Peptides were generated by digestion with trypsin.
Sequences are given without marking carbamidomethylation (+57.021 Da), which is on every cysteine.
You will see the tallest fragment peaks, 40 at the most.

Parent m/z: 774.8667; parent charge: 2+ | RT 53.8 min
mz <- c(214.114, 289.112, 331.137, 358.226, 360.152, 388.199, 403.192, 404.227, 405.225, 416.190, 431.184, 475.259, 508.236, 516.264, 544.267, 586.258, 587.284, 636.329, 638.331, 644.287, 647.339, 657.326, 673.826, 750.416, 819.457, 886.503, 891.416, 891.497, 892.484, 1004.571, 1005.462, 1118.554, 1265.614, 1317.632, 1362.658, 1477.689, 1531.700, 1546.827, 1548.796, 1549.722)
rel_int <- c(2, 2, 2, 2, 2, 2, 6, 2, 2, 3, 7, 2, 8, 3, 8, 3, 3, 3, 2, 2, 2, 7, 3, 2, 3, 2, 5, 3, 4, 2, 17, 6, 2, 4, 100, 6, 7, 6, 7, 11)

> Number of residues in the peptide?
Number of residues: 14.

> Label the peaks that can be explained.
404.23: y3 +WAK; 475.26: y4 +A; 647.34: y6 +TA; 891.42: y8 +DE; 1005.46: y9 +N; 1118.55: y10 +L; 1265.61: y11 +F; 1362.66: y12 +P; 1477.69: y13 +D; 431.18: b4; 544.27: b5 +L; 360.15: int DPF

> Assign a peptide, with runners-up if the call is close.
1. ADPFLNDETAAWAK, confident, 99%

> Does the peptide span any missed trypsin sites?
No.

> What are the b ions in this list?
b4 and b5.